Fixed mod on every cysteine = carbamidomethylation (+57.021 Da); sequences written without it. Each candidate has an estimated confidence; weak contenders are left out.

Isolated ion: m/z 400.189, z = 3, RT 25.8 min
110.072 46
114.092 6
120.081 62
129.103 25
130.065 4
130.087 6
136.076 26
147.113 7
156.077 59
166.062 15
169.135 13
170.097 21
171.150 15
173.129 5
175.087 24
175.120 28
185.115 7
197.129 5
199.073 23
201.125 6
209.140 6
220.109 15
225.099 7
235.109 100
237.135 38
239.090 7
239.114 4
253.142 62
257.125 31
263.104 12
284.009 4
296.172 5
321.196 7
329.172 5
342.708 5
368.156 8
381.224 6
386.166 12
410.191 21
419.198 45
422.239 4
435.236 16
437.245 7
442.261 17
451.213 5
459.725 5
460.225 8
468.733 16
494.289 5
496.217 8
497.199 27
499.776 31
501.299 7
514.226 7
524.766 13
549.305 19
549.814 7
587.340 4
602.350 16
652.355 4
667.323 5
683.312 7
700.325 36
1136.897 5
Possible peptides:
1. DFVHSVQETH, very high
PTMs: none
Molecular formula: C52H75N15O18
Calculated monoisotopic mass: 1197.5415 Da
Intensity explained: 52%
Backbone bonds with an ion: 7 of 9
Organism: Homo sapiens
Neutral mass: 1197.545 Da
Order not shown by the fragments: D1-F2, S5-V6
Explained peaks: 156.077 is y1; 257.125 is y2; 386.166 is y3; 514.226 is y4; 700.325 is y6; 419.198 is y7++; 468.733 is y8++; 263.104 is b2; 239.114 is y2-H2O; 368.156 is y3-H2O; 496.217 is y4-H2O; 497.199 is y4-NH3; 410.191 is y7-H2O++; 459.725 is y8-H2O++; 460.225 is y8-NH3++; 667.323 is b6-H2O; 235.109 is a2; 209.140 is int. VH-CO; 225.099 is int. HS; 237.135 is int. VH; 110.072 is imm H; 120.081 is imm F

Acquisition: The sample derives from Homo sapiens. Fragment ions were generated by HCD.